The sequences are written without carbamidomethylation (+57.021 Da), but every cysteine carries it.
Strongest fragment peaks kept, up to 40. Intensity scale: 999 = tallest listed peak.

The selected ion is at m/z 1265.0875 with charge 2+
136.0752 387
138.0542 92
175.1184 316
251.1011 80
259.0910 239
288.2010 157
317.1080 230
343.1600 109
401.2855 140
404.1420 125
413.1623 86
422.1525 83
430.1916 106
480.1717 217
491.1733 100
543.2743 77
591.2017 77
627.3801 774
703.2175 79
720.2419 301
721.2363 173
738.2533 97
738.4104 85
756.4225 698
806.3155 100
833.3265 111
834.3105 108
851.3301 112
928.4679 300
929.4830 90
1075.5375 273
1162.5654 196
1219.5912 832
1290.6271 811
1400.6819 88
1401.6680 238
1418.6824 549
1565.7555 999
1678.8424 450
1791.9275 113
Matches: {"EEYSNDLLFQAGSFGDEPEILR": "almost certain, 99%"}
PTMs: none | Monoisotopic mass: 2528.1707 Da | Precursor error: -4.1 ppm | Cleavages seen: 16 of 21 | Observed mass: 2528.160 Da | Order not shown by the fragments: S4-D6, G15-D16, P18-E19
Peaks accounted for:
136.0752 387 imm Y
138.0542 92 ?
175.1184 316 y1
251.1011 80 int(YS)
259.0910 239 b2
288.2010 157 y2
317.1080 230 int(SND)
343.1600 109 int(NDL)
401.2855 140 y3
404.1420 125 b3-H2O
413.1623 86 ?
422.1525 83 b3
430.1916 106 int(SNDL)
480.1717 217 int(YSND)
491.1733 100 b4-H2O
543.2743 77 ?
591.2017 77 ?
627.3801 774 y5
703.2175 79 ?
720.2419 301 b6-H2O
721.2363 173 b6-NH3
738.2533 97 b6
738.4104 85 y6-H2O
756.4225 698 y6
806.3155 100 ?
833.3265 111 b7-H2O
834.3105 108 b7-NH3
851.3301 112 b7
928.4679 300 y8
929.4830 90 ?
1075.5375 273 y9
1162.5654 196 y10
1219.5912 832 y11
1290.6271 811 y12
1400.6819 88 y13-H2O
1401.6680 238 y13-NH3
1418.6824 549 y13
1565.7555 999 y14
1678.8424 450 y15
1791.9275 113 y16

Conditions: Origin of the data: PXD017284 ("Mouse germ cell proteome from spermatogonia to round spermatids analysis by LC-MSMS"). The sample was prepared from Mus musculus. Sample details: material: male germ cells; fraction: fraction 1. Digestion was done with trypsin. Instrument used: Q Exactive HF. Fragmentation used: HCD.